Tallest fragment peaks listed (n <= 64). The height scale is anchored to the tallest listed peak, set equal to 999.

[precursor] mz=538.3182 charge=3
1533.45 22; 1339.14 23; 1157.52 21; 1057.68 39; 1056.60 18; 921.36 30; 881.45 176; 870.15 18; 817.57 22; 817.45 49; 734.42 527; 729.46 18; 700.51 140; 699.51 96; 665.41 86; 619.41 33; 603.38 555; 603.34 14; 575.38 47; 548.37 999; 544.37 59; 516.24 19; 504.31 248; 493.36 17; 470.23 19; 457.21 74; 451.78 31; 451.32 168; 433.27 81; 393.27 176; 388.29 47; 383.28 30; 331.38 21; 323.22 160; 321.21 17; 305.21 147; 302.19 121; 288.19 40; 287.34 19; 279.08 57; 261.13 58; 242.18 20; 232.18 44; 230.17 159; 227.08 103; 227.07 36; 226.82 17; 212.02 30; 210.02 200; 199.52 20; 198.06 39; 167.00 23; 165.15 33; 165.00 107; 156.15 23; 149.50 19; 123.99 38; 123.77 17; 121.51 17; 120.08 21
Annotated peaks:
mz,ion
548.37,y2
603.38,b3
734.42,b4
504.31,b2
881.45,b5
451.32,y1
305.21,cleaved tag
433.27,b1
261.13,int(M[Oxidation]L)
279.08,int(MM[Oxidation])
817.45,b5-CH4SO
575.38,a3
619.41,y3
Top candidate: [TMTpro]-QAVMM[Oxidation]LAPK[TMTpro]
Probability correct: 99%
Theoretical neutral mass: 1611.9338 Da; Error: -0.6 ppm; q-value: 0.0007; Precursor neutral mass: 1611.933 Da; Order not fixed by the main ion series: none

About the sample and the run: Digested with trypsin. Tandem mass spectra were obtained on Orbitrap Exploris 480. The peak lists were processed by MaxQuant, which moves fragments of known charge to their 1+ m/z.